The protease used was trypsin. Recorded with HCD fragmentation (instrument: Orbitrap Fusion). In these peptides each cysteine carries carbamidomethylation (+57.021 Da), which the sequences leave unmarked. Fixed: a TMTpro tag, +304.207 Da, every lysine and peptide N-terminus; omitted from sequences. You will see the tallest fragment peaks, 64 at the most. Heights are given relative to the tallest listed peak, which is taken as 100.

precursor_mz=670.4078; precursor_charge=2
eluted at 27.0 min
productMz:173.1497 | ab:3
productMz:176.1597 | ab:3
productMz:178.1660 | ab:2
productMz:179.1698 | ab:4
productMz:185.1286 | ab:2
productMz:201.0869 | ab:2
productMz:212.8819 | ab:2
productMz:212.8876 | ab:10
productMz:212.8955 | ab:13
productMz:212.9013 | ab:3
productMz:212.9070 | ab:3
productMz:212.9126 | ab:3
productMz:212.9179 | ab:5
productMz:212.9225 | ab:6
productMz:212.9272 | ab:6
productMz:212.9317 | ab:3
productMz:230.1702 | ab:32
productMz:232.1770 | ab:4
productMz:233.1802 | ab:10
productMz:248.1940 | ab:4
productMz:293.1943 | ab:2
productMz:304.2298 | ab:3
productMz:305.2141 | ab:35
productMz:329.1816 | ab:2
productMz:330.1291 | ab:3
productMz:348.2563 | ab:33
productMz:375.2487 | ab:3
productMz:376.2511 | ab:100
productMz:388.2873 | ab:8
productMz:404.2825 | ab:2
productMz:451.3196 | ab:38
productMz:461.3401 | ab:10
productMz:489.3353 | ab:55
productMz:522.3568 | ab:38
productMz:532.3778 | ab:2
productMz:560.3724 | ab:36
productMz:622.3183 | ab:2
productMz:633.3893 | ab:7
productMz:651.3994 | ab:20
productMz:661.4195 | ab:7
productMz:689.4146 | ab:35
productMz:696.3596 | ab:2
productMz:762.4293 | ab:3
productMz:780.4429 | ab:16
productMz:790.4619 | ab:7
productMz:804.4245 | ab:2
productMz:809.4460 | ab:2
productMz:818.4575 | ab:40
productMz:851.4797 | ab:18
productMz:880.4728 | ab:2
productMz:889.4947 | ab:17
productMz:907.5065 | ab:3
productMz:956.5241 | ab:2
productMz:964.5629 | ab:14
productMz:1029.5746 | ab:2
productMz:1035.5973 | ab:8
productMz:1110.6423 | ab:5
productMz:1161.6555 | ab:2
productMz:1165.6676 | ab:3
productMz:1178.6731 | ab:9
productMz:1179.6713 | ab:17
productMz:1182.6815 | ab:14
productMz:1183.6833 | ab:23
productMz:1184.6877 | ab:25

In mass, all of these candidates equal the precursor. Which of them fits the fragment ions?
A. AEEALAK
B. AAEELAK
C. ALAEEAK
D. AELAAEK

C = ALAEEAK. The b and y ion matches total 6 for A, 6 for B, 12 for C and 6 for D.

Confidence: almost certain
Annotated peaks:
internal LA	185.1286
internal AE	201.0869
tag ion	305.2141
internal AEE	330.1291
a1	348.2563
b1	376.2511
y1	451.3196
a2	461.3401
b2	489.3353
y2	522.3568
a3	532.3778
b3	560.3724
y3-18	633.3893
y3	651.3994
a4	661.4195
b4	689.4146
y4-18	762.4293
y4	780.4429
a5	790.4619
b5	818.4575
y5	851.4797
b6	889.4947
y6	964.5629